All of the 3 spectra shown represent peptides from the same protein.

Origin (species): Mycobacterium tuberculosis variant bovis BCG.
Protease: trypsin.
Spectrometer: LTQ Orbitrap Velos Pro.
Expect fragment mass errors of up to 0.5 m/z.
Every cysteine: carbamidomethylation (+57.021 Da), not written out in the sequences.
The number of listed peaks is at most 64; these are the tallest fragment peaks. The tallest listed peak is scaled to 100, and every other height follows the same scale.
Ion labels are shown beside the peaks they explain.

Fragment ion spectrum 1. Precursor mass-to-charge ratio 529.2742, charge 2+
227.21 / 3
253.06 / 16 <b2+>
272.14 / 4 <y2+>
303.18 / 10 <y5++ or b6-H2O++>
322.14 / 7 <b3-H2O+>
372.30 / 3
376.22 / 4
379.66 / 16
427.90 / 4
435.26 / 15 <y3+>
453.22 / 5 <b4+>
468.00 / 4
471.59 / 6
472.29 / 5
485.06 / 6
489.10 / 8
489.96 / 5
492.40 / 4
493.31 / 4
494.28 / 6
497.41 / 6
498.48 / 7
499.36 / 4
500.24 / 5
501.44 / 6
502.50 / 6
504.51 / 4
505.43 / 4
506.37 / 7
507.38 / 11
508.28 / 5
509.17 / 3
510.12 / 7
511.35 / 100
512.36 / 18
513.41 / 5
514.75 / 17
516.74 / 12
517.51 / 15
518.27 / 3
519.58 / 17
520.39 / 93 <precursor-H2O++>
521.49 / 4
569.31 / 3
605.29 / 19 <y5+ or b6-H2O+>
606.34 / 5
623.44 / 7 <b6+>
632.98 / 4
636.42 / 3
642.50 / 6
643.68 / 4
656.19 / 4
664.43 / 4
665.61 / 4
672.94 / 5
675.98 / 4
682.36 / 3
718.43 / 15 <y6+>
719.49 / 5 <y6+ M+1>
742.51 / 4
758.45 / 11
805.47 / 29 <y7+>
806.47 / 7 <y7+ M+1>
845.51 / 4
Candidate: DHSLAVYPR
Conf.: 99%
Other candidates: none

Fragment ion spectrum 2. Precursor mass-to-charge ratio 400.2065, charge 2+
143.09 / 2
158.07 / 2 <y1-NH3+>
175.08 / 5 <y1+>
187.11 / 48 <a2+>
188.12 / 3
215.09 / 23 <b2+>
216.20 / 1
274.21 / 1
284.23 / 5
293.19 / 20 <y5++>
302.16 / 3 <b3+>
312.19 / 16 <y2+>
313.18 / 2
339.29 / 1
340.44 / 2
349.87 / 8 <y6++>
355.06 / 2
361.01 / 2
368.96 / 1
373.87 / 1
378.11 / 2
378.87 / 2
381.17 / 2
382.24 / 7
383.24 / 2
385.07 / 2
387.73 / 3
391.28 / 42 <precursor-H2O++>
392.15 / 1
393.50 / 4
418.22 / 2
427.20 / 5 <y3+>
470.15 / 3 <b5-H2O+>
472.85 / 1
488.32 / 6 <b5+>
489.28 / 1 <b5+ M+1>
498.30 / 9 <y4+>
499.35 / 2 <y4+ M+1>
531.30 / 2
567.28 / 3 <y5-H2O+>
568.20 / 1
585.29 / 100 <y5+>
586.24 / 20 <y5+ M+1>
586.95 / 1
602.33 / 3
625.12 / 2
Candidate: TLSADHR
Conf.: 99%
Other candidates: none

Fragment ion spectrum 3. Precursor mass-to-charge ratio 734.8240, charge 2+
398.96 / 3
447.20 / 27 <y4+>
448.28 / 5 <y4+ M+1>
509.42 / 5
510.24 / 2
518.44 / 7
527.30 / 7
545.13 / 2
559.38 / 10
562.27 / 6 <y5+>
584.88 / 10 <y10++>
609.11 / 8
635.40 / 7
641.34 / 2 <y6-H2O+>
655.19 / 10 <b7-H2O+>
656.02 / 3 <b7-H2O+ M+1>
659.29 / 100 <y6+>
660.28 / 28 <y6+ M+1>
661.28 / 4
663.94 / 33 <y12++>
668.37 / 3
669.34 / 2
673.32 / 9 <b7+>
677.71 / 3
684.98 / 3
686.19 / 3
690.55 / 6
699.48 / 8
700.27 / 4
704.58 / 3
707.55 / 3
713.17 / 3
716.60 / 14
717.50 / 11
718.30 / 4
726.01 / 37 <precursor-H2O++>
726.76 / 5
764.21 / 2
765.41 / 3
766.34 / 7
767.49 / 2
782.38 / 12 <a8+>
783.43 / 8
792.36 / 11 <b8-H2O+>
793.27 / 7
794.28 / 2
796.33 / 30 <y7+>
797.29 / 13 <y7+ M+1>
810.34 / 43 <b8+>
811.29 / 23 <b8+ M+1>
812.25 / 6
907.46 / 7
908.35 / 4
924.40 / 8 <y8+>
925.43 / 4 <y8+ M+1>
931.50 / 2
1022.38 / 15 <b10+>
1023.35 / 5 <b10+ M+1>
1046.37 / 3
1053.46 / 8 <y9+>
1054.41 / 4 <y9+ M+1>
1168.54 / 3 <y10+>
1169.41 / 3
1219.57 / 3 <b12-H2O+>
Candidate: AAGTDEQHPDSQGR
Conf.: 99%
Other candidates: none

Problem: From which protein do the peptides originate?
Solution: Transcriptional regulator MraZ (mraZ, P9WJN9).

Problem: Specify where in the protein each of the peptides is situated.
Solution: DHSLAVYPR (37-45), AAGTDEQHPDSQGR (73-86), TLSADHR (88-94).

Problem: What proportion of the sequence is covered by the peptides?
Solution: They cover 30 of 143 residues (21%).